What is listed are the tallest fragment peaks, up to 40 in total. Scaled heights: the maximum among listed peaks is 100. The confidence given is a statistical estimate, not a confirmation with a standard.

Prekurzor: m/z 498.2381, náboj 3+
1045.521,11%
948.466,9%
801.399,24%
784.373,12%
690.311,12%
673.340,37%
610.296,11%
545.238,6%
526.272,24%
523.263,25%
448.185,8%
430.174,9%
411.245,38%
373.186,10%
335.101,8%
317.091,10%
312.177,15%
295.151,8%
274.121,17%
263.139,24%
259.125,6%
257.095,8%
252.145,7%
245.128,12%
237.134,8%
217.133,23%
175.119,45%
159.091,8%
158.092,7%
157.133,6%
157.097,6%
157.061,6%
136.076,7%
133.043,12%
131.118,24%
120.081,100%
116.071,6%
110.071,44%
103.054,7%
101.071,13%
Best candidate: IC[Carbamidomethyl]SSPFQFDVHR (very high)
PTMs: carbamidomethylation on C2
Elemental formula: C66H97N19O19S
Precursor error: -0.3 ppm
Intensity explained: 83%
Bonds covered: 10 of 11
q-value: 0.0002
Source protein: BMA-NOAH-1, isoform a (bma-noah-1, A0A0K0J6N4)
Protein positions: 120-131
Species: Brugia malayi
Precursor neutral mass: 1491.692 Da
Peak assignments: Imm-Q = 101.071, Imm-H = 110.071, Imm-F = 120.081, Imm-C(cam) = 133.043, y1-17 = 158.092, y1 = 175.119, int PF-28 = 217.133, int VH = 237.134, int PF = 245.128, b2 = 274.121, y2-17 = 295.151, y2 = 312.177, int C[Carbamidomethyl]SS-18 = 317.091, int C[Carbamidomethyl]SS = 335.101, int PFQ = 373.186, y3 = 411.245, b4-18 = 430.174, b4 = 448.185, y8^2+ = 523.263, y4 = 526.272, b5 = 545.238, y10^2+ = 610.296, y5 = 673.340, y11^2+ = 690.311, y6-17 = 784.373, y6 = 801.399, y7 = 948.466, y8 = 1045.521

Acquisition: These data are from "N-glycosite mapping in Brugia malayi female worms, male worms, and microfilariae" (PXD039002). Sample species: Brugia malayi. Sample details: material: microfilariae; time: microfilariae; treatment: PNGase F deglycosylation in 18O water; extract: total tryptic peptides (no enrichment). Digest: trypsin. Tandem mass spectra were obtained on Q Exactive by means of HCD fragmentation.